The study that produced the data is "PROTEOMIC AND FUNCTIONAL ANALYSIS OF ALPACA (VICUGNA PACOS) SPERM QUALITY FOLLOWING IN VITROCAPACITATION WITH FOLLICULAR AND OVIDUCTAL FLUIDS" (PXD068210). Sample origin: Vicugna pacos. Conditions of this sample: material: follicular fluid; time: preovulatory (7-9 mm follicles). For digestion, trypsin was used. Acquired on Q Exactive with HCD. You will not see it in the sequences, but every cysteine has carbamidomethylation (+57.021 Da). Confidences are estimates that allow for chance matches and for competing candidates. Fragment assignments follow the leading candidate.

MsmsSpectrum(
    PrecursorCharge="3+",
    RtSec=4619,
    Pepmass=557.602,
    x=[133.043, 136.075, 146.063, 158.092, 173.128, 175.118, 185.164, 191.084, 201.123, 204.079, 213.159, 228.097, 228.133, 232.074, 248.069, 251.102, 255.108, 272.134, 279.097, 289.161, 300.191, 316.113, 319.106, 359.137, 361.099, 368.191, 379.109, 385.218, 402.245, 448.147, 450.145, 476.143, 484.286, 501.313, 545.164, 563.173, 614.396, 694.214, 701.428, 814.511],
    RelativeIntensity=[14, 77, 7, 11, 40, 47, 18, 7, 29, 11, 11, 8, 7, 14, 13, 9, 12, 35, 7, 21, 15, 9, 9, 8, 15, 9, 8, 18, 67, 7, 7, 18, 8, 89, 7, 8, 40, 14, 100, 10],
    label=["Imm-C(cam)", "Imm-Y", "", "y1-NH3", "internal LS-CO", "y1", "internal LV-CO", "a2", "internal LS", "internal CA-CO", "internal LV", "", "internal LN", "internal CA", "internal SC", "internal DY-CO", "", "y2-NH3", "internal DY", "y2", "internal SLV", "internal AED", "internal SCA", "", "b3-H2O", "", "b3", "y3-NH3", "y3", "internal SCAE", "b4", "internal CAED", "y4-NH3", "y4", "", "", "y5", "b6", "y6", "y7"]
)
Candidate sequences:
- MSCAEDYLSLVLNR | 0.99
Modified residues: only the fixed ones
Molecular formula: C70H115N19O24S2
Share of listed intensity explained: 93%
Cleavages seen: 10 of 13
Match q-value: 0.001
From protein: Albumin (ALB, A0A6I9IHM8)
Position in protein: 469-482
Organism: Vicugna pacos
Neutral mass: 1669.784 Da
Order not shown by the fragments: M1-C3, E5-D6